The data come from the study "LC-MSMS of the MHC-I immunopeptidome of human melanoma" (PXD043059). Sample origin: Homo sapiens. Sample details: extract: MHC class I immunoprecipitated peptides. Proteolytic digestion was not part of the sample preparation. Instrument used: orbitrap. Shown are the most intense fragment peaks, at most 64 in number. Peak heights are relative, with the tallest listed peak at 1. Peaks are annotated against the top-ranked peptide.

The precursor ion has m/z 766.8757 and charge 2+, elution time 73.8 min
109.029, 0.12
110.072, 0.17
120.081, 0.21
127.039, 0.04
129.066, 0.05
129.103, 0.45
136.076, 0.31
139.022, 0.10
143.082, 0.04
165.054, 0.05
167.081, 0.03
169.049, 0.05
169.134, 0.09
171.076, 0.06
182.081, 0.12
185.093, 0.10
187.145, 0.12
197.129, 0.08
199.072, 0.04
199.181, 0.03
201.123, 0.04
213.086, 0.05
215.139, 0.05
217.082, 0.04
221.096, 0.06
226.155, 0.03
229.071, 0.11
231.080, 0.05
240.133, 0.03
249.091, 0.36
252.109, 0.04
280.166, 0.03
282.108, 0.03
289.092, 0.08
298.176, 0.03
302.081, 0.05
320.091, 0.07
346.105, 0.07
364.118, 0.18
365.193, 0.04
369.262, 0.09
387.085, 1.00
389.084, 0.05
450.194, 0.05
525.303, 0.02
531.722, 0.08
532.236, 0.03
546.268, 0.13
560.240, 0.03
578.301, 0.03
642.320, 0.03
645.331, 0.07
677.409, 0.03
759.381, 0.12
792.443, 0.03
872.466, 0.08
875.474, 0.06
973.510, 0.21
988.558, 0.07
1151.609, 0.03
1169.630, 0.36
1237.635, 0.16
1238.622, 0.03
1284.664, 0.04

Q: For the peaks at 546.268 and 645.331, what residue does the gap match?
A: The residue matching the gap of 99.063 is valine (V), residue mass 99.068.

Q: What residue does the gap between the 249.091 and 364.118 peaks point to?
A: The distance between the peaks is 115.027, which fits the residue mass of aspartate (D), 115.027.

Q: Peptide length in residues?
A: Residues: 14.

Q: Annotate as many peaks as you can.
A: b2 249.09, y11 1169.63, imm Y 136.08, y9 973.51, b3 364.12, imm H 110.07, y5 546.27, y7 759.38, y1 182.08, b2-CH4SO 185.09, y8 872.47, y6 645.33, b3-H2O 346.11, a2 221.10, b2-H2O 231.08, internal GGHL 365.19, y12 1284.66, internal GGH 252.11, internal PVT-H2O 280.17, b5 560.24, internal PVT 298.18, internal PVTLN 525.30

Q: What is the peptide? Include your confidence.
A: M(+15.99)TDPVTLNVGGHLY (prob. 0.99)

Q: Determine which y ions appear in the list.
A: y1, y5, y6, y7, y8, y9, y11 and y12.

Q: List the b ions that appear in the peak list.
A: b2, b3 and b5.

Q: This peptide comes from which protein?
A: BTB/POZ domain-containing protein KCTD6 (KCTD6, Q8NC69), residues 10 to 23.

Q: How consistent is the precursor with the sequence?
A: Theoretical m/z 766.8743; mass error +1.8 ppm.